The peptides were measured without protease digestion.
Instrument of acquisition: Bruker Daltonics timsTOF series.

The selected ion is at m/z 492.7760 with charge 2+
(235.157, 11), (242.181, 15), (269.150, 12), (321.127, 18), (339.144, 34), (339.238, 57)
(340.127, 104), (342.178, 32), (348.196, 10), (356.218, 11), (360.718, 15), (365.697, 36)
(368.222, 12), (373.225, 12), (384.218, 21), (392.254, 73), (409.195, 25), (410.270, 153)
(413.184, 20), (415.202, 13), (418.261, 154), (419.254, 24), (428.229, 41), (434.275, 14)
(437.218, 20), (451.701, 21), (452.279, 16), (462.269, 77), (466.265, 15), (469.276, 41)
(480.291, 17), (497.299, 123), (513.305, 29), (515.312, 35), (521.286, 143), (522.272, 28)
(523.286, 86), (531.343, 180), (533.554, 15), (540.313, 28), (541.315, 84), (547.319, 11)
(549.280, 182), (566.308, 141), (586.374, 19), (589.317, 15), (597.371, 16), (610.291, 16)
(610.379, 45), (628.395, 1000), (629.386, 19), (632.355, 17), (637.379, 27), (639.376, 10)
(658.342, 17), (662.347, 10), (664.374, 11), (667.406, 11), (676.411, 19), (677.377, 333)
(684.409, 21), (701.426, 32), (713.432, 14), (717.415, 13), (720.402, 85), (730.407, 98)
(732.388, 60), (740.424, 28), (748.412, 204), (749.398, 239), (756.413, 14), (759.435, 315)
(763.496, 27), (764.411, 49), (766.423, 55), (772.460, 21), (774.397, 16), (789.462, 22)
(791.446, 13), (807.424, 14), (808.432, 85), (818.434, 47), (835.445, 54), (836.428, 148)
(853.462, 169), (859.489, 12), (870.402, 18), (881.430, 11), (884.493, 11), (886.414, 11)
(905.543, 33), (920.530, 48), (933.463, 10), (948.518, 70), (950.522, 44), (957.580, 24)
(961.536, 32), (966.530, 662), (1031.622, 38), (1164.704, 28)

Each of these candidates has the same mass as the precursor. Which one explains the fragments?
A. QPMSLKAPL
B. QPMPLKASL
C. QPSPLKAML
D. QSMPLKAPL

QPMPLKASL, labeled B.

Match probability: 0.99
Interpreted peaks:
242.181,LK internal
339.144,b3-H2O
339.238,PLK internal
340.127,b3-NH3
342.178,MPL internal
348.196,b6++
410.270,PLKA internal
418.261,y4
497.299,PLKAS internal
531.343,y5
549.280,b5-H2O
610.379,y6-H2O
628.395,y6
677.377,b6-H2O
748.412,b7-H2O
749.398,b7-NH3
759.435,y7
766.423,b7
835.445,b8-H2O
836.428,b8-NH3
853.462,b8